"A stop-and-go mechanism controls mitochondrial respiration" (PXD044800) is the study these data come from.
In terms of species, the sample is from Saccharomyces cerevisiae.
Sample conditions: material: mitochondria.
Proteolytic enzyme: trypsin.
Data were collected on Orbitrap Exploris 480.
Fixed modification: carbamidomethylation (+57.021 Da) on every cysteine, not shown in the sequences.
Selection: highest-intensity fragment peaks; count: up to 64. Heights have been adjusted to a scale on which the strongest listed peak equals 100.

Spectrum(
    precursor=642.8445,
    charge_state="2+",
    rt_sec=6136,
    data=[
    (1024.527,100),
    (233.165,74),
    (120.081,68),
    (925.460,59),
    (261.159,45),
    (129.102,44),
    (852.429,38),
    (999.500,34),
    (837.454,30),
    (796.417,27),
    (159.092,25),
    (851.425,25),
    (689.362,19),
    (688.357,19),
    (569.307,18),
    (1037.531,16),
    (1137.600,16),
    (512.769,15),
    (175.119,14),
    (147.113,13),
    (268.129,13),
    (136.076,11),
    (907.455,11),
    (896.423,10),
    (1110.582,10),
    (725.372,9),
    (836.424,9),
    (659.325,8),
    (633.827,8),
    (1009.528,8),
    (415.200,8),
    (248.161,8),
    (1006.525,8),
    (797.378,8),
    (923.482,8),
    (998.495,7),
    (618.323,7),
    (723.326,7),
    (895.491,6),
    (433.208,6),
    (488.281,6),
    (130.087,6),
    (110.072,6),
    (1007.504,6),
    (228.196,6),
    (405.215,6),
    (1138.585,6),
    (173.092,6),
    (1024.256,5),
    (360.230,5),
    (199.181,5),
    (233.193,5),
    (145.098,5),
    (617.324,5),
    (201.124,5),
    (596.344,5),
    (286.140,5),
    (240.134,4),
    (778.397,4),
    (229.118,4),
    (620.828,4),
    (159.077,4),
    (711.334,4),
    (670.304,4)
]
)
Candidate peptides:
* FLVEAELVNTK with a sodium ion in place of a proton (+21.982 Da); the site is not settled (90%)
Protein match: Mitochondrial inner membrane m-AAA protease component YTA10 (AFG3, P39925)
Taxon: Saccharomyces cerevisiae
Assignments: imm(F) 120.081, y1-H2O 129.102, y1-NH3 130.087, y1 147.113, internal VE-CO 201.124, internal VE 229.118, a2 233.165, y2 248.161, b2 261.159, b3 360.230, y9²⁺ 512.769, y10²⁺ 569.307, precursor-H2O²⁺ 633.827, b6 711.334, y6 725.372, y7-H2O 778.397, y7 796.417, a8 895.491, y8-H2O 907.455, b8 923.482, y8 925.460, y9-H2O 1006.525, y9-NH3 1007.504, a9 1009.528, y9 1024.527, b9 1037.531, a10 1110.582, y10 1137.600, b10 1138.585